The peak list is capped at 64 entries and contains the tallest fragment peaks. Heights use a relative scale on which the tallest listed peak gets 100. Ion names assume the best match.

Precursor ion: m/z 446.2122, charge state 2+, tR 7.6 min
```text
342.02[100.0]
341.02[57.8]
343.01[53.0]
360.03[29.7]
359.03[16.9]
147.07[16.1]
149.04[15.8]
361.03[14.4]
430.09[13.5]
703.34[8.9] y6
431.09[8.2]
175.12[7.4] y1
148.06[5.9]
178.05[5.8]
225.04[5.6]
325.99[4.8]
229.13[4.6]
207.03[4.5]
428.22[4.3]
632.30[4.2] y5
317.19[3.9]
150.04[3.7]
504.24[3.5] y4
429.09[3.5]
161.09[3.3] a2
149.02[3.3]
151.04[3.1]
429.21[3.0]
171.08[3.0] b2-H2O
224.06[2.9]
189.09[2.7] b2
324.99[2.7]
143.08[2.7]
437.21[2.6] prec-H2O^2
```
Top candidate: STAQDVDR (moderate, 75%)

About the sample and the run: The proteins underwent trypsin digestion. The instrument was Orbitrap Astral.